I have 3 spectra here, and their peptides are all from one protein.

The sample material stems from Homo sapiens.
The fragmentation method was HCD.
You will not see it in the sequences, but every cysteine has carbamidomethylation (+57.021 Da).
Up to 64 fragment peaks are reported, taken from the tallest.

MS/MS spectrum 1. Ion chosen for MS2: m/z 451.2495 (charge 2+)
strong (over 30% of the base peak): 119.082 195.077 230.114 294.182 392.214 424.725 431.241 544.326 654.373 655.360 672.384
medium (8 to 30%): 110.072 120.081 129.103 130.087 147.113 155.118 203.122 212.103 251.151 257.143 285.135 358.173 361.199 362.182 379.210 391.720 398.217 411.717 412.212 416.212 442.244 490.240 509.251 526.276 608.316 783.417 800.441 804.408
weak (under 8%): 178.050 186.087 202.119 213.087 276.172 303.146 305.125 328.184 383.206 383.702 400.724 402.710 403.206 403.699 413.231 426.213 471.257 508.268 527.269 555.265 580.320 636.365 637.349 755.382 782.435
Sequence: TQQIHFK (0.99)
Explained peaks:
147.113,y1
294.182,y2
431.241,y3
544.326,y4
672.384,y5
800.441,y6
400.724,y6^2
230.114,b2
358.173,b3
471.257,b4
608.316,b5
755.382,b6
129.103,y1-H2O
130.087,y1-NH3
276.172,y2-H2O
413.231,y3-H2O
655.360,y5-NH3
328.184,y5-NH3^2
783.417,y6-NH3
392.214,y6-NH3^2
212.103,b2-H2O
213.087,b2-NH3
202.119,a2
580.320,a5
442.244,prec-H2O^2
251.151,int. IH
285.135,int. HF
379.210,int. QIH
398.217,int. IHF
526.276,int. QIHF
110.072,imm. H
120.081,imm. F

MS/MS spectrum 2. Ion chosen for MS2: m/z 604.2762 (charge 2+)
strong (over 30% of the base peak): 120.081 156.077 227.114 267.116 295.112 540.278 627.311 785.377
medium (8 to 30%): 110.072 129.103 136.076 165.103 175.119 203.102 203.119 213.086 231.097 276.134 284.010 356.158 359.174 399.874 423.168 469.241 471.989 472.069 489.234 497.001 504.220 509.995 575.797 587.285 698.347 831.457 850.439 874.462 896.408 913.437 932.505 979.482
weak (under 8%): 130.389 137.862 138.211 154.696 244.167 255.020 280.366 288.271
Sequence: M(ox)FQSASALEAH (0.99)
Explained peaks:
156.077,y1
227.114,y2
356.158,y3
469.241,y4
540.278,y5
627.311,y6
698.347,y7
785.377,y8
913.437,y9
295.112,b2
423.168,b3
896.408,y9-NH3
359.174,b3-CH4SO
267.116,a2
276.134,int. FQ
110.072,imm. H
120.081,imm. F

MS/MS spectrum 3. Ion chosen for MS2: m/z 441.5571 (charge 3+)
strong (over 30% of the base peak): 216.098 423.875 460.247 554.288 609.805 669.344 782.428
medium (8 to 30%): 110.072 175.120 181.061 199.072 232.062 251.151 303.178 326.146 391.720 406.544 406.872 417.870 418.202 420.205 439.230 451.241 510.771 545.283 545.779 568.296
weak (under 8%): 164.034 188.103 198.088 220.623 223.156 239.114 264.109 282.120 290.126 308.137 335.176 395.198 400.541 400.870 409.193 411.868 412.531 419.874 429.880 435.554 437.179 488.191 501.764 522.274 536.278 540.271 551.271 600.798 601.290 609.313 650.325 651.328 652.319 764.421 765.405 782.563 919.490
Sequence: SQSTHLTQHQR (0.99)
Explained peaks:
175.120,y1
303.178,y2
220.623,y3^2
568.296,y4
669.344,y5
335.176,y5^2
782.428,y6
391.720,y6^2
919.490,y7
460.247,y7^2
510.771,y8^2
554.288,y9^2
216.098,b2
551.271,y4-NH3
651.328,y5-H2O
652.319,y5-NH3
764.421,y6-H2O
765.405,y6-NH3
451.241,y7-H2O^2
501.764,y8-H2O^2
545.283,y9-H2O^2
545.779,y9-NH3^2
609.313,y10-H2O^2
609.805,y10-NH3^2
198.088,b2-H2O
199.072,b2-NH3
188.103,a2
435.554,prec-H2O^3
223.156,int. HL-CO
239.114,int. TH
251.151,int. HL
308.137,int. STH-H2O
326.146,int. STH
439.230,int. STHL
110.072,imm. H

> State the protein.
Zinc finger and SCAN domain-containing protein 22 (ZSCAN22, P10073).

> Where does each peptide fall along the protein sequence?
TQQIHFK (199-205), MFQSASALEAH (276-286), SQSTHLTQHQR (390-400).

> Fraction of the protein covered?
Sequence coverage: 29/491 residues, 6%.